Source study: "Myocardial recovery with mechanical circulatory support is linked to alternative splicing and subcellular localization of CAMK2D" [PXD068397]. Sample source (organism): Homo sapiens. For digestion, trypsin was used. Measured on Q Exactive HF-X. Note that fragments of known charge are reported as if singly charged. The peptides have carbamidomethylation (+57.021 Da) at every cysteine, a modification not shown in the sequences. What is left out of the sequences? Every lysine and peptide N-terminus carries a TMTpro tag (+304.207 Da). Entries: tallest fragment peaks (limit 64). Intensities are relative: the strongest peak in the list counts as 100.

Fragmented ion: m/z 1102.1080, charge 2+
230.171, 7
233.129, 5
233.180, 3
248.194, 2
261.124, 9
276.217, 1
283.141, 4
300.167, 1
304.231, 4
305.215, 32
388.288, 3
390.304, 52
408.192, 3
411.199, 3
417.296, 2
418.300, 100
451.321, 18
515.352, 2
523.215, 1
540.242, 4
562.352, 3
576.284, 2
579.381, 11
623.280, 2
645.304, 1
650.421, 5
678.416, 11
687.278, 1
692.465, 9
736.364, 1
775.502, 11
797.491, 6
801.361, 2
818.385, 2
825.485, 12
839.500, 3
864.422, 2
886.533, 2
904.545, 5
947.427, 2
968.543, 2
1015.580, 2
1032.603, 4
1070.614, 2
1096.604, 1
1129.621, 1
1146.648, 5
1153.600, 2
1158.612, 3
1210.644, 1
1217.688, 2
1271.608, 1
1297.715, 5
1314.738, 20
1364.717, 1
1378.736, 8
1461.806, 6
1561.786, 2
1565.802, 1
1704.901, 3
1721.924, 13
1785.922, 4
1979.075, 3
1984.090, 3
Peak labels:
  451.321 y1 +K
  579.381 y2 +Q
  692.465 y3 +L
  839.500 y4 +M[+15.9949]
  968.543 y5 +E
  1096.604 y6 +Q
  1210.644 y7 +N
  1378.736 y9 +PA
  1785.922 y12 +PYF
  418.300 b1 +I
  515.352 b2 +P
  678.416 b3 +Y
  825.485 b4 +F
  1364.717 b9
  562.352 y2-NH3
  775.502 y4-CH4SO
  904.545 y5-CH4SO
  1032.603 y6-CH4SO
  1146.648 y7-CH4SO
  1217.688 y8-CH4SO
  1314.738 y9-CH4SO
  1461.806 y10-CH4SO
  1721.924 y12-CH4SO
  390.304 a1
  650.421 a3
  797.491 a4
  233.129 internal-PY-CO
  261.124 internal-PY
  283.141 internal-PAN
  408.192 internal-PYF
  411.199 internal-PANQ
  540.242 internal-PANQE
  576.284 internal-PYFPA
  687.278 internal-PANQEM[+15.9949]
  305.215 cleaved tag
Peptide matches:
- IPYFPANQEM[+15.9949]LQK: 99%
Molecular formula: C89[13C]14H161N19[15N]4O27S; Theoretical neutral mass: 2202.2004 Da; Matched intensity: 85%; Backbone bonds with an ion: 11 of 12; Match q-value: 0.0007; Organism: Homo sapiens; Neutral mass: 2202.201 Da; Order not shown by the fragments: P5-A6